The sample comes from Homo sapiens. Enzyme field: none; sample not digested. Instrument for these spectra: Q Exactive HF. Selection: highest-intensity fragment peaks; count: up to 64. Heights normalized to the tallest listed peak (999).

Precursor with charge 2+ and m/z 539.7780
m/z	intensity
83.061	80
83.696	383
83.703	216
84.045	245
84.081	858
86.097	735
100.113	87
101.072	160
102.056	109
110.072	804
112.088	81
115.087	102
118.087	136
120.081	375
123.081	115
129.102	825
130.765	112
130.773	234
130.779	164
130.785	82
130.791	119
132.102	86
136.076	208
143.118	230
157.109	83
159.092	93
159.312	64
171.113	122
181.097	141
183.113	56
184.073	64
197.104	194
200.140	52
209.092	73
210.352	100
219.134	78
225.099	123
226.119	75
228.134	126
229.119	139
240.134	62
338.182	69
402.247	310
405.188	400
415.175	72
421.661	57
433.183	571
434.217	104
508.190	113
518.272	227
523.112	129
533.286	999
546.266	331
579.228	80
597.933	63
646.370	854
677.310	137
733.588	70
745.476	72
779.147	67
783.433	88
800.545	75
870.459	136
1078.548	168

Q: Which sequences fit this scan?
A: {"[-17.0265]-QPSHLMRQV": "confident, 99%"}

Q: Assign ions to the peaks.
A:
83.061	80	none
83.696	383	none
83.703	216	none
84.045	245	a1+
84.081	858	none
86.097	735	immonium L/I
100.113	87	none
101.072	160	immonium Q
102.056	109	none
110.072	804	immonium H
112.088	81	immonium R-NH3
115.087	102	none
118.087	136	y1+
120.081	375	none
123.081	115	none
129.102	825	none
130.765	112	none
130.773	234	none
130.779	164	none
130.785	82	none
130.791	119	none
132.102	86	none
136.076	208	none
143.118	230	none
157.109	83	none
159.092	93	none
159.312	64	none
171.113	122	none
181.097	141	a2+
183.113	56	none
184.073	64	none
197.104	194	internal SH-CO
200.140	52	none
209.092	73	b2+
210.352	100	none
219.134	78	none
225.099	123	internal SH
226.119	75	none
228.134	126	y2-H2O+
229.119	139	y2-NH3+
240.134	62	none
338.182	69	internal SHL
402.247	310	y3+
405.188	400	a4+
415.175	72	b4-H2O+
421.661	57	none
433.183	571	b4+
434.217	104	none
508.190	113	none
518.272	227	a5+
523.112	129	none
533.286	999	y4+
546.266	331	b5+
579.228	80	none
597.933	63	none
646.370	854	y5+
677.310	137	b6+
733.588	70	none
745.476	72	none
779.147	67	none
783.433	88	y6+
800.545	75	none
870.459	136	y7+
1078.548	168	precursor+